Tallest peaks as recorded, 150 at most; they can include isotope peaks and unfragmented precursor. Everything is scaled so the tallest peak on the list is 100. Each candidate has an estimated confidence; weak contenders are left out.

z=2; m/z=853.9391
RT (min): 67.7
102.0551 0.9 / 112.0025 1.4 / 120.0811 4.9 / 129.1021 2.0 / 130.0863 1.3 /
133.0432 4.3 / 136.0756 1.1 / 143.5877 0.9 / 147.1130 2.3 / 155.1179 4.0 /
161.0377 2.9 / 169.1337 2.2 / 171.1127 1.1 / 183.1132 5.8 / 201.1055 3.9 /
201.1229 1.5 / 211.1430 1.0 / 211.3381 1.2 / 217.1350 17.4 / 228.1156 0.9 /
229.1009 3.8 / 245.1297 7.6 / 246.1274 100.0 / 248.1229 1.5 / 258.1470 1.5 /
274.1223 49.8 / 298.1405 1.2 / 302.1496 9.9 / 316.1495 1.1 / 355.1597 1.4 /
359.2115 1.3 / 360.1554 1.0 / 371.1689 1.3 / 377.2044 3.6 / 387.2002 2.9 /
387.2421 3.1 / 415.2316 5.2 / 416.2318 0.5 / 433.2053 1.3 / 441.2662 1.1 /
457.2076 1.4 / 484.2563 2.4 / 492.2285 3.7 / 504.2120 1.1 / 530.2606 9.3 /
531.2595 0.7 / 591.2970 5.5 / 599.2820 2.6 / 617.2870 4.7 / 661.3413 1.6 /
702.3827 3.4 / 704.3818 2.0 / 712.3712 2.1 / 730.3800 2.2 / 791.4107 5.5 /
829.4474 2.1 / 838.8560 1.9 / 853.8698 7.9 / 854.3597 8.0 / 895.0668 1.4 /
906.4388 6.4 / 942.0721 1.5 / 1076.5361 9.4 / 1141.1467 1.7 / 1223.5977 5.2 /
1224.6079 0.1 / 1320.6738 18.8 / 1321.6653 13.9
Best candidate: C(+57.02)IIPFGIDSIVDTEK
ID confidence: confident, 99%
PTMs: carbamidomethylation on C1; Chemical formula: C76H123N17O25S; Monoisotopic mass: 1705.8597 Da; Precursor mass error: +2.3 ppm; Bond coverage: 11 of 14; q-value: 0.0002; Source protein: LD-carboxypeptidase (TPE_1744, S6A0J7); Position in protein: 323-337; Residues whose order the peaks leave open: C1-I2, G6-I7, T13-E14
Fragment assignments: 102.0551 imm E, 120.0811 imm F, 129.1021 y1-H2O, 130.0863 y1-NH3, 133.0432 a1, 147.1130 y1, 171.1127 int. GI, 183.1132 int. SI-H2O, 201.1229 int. SI, 211.1430 int. IP, 217.1350 int. PF-CO, 245.1297 int. PF, 246.1274 a2, 258.1470 y2-H2O, 274.1223 b2, 298.1405 int. IDS-H2O, 302.1496 int. PFG, 316.1495 int. IDS, 359.2115 a3, 377.2044 y3, 387.2002 b3, 415.2316 int. IPFG, 416.2318 int. IPFG isotope, 433.2053 int. FGID, 484.2563 b4, 492.2285 y4, 530.2606 y10-NH3^2, 591.2970 y5, 617.2870 int. PFGIDS, 704.3818 y6, 791.4107 y7, 906.4388 y8, 1076.5361 y10, 1223.5977 y11, 1224.6079 y11 isotope, 1320.6738 y12

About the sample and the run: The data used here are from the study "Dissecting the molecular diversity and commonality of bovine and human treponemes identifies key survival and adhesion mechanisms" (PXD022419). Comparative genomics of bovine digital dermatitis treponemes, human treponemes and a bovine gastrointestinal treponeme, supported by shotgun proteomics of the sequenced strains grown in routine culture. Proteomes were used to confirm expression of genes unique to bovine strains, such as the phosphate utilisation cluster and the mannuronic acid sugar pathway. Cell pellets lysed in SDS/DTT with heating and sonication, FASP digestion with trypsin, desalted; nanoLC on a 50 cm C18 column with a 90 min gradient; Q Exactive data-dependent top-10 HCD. Sample details: organism: Treponema pedis; material: cell pellet. Proteins were subjected to digestion with trypsin. Run on Q Exactive.